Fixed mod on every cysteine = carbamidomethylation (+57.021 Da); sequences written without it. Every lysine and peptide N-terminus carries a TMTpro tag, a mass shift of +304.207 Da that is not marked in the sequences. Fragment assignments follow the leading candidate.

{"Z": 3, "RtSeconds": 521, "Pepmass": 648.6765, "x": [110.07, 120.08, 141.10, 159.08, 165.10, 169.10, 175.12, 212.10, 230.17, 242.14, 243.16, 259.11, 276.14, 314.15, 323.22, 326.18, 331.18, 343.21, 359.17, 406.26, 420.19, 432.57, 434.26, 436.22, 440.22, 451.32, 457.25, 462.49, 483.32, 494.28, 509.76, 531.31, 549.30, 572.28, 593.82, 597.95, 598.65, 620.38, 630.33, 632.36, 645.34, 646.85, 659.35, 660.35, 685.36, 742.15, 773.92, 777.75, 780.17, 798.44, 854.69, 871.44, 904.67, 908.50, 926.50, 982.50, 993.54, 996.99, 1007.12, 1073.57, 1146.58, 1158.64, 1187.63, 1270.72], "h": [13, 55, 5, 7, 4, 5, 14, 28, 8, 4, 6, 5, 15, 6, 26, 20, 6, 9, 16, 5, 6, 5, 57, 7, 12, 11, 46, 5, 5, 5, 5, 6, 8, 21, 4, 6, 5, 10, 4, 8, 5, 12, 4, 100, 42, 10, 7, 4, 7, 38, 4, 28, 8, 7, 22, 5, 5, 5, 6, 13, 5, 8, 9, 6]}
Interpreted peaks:
y1 175.12
y3 343.21
y4 457.25
y5 572.28
y6 685.36
y7 798.44
y8 926.50
y9 1073.57
b1 434.26
b2 531.31
b3 660.35
b5 871.44
b7 1146.58
y3-NH3 326.18
y4-NH3 440.22
y8-H2O 908.50
a1 406.26
a3 632.36
internal-PA-CO 141.10
internal-PA 169.10
internal-PN 212.10
internal-FQ 276.14
internal-PNF 359.17
imm(F) 120.08
Best candidate: EPEPNFQLLDNPAR, 99%
PTMs: only the fixed ones
Chemical formula: C80[13C]7H135N21[15N]2O27
Calculated mass: 1943.0073 Da
Share of listed intensity explained: 68%
Bond coverage: 11 of 13
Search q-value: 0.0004
Source protein: 26S proteasome non-ATPase regulatory subunit 1 (PSMD1, Q99460)
Position in protein: 870-883

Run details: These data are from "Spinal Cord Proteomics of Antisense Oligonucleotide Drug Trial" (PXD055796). organism=Homo sapiens. Experimental condition: run type: fraction series; material: spinal cord tissue; extract: high-pH reversed-phase peptide fraction; fraction: 55. The peptides come from proteins digested with trypsin. Measured on Orbitrap Astral (HCD).